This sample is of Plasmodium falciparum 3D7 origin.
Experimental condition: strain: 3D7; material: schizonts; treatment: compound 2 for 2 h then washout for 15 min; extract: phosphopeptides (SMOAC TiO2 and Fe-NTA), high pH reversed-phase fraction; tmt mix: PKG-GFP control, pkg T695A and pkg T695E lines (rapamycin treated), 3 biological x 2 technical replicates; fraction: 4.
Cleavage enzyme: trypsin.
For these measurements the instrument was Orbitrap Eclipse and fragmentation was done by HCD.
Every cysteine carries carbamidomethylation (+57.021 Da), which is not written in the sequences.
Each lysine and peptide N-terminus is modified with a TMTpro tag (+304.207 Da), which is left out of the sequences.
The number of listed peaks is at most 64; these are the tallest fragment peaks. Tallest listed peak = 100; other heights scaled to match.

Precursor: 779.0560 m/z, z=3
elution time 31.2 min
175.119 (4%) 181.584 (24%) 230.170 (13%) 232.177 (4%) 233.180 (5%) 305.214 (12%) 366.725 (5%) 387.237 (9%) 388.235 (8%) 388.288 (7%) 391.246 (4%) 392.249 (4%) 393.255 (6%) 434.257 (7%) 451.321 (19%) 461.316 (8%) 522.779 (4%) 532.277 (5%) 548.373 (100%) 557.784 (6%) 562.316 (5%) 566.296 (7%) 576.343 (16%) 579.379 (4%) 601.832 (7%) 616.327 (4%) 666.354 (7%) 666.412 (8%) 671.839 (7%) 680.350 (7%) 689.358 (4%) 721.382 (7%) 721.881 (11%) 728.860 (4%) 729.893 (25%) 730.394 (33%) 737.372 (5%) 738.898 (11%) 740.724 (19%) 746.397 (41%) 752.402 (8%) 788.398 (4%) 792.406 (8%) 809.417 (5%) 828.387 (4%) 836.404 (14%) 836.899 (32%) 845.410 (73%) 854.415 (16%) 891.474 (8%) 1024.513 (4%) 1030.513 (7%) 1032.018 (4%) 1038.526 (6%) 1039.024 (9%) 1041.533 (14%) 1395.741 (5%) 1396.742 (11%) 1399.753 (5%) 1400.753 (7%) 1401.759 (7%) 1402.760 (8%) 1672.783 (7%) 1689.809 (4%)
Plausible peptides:
- RDRS(ph)ENSVENTDPK	70%
- RDRSENS(ph)VENTDPK	30%
Protein match: Nucleosome assembly protein (PF3D7_0919000, Q8I2W3); Protein positions: 3-16; Observed mass: 2334.146 Da
Fragment ions, taking the likeliest candidate: y2 at 548.373, b12-H3PO4^2+ at 845.410, p-H3PO4^3+ at 746.397, y1 at 451.321, b2 at 576.343, intact tag at 305.214, b1 at 461.316, b9-H3PO4^2+ at 680.350, b7-H3PO4^2+ at 566.296, b3^2+ at 366.725, b10-H3PO4^2+ at 737.372, b6-H3PO4^2+ at 522.779, b12-H3PO4 at 1689.809